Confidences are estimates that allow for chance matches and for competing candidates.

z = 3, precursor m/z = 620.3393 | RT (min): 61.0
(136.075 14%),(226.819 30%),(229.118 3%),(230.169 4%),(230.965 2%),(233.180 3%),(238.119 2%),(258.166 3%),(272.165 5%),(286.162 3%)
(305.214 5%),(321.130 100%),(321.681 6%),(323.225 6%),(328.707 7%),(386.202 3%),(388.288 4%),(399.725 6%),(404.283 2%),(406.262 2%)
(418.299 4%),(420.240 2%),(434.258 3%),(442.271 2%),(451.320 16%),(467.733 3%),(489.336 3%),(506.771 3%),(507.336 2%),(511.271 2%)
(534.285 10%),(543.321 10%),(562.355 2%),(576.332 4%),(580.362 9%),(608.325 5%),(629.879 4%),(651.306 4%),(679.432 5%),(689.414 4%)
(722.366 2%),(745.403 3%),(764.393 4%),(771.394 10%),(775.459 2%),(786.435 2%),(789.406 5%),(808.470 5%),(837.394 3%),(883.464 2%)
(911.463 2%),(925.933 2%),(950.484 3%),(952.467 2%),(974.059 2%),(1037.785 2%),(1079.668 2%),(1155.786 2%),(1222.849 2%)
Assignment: [TMTpro]-NDPASYVEVEK[TMTpro]
Confidence in the match: confident, 99%
PTMs: a TMTpro tag on the N-terminus and a TMTpro tag on K11 | Molecular formula: C70[13C]14H133N15[15N]4O27 | Cleavages seen: 7 of 10 | Order taken from the database: N1-D2, P3-S5
Fragment matches:
ion	m/z
imm Y	136.075
whole tag	305.214
y1+	451.320
b2+	534.285
y2-H2O+	562.355
y2+	580.362
y3+	679.432
b5-H2O+	771.394
b5+	789.406
y4+	808.470
b6+	952.467

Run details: Digestion protease: trypsin. The instrument was Orbitrap Fusion Lumos.